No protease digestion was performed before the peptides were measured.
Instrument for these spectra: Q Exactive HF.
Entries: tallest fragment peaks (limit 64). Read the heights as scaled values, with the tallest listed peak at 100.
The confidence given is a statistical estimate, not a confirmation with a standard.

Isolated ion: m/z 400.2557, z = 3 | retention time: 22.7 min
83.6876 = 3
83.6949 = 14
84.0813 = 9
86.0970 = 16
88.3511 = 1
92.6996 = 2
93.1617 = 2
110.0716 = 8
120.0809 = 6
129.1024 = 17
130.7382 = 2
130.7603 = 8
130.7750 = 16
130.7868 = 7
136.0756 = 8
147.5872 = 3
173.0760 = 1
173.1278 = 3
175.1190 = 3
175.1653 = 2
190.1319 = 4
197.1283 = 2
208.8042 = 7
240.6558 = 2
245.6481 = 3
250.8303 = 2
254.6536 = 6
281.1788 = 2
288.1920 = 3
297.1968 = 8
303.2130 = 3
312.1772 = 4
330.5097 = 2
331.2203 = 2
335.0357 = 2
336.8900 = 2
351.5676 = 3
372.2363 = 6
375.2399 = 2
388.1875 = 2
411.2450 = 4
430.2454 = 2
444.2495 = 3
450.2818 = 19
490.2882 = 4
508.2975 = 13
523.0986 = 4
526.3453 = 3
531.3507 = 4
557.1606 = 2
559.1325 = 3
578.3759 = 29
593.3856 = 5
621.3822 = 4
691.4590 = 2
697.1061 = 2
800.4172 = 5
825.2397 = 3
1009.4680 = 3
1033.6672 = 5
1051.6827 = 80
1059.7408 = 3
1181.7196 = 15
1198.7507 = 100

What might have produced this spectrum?
  HRITIKKRF | confident, 99%

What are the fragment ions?
prec (1198.7507); y4 (578.3759); y3 (450.2818); immonium L/I (86.0970); b4 (508.2975); immonium K-NH3 (84.0813); immonium H (110.0716); immonium F (120.0809); b4²⁺ (254.6536); b8 (1033.6672); a5 (593.3856); y8²⁺ (531.3507); b4-H2O (490.2882); b5 (621.3822); b4-H2O²⁺ (245.6481); b2²⁺ (147.5872); y5 (691.4590); y4-NH3²⁺ (281.1788); b6²⁺ (375.2399)

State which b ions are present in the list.
b2, b4, b5, b6 and b8.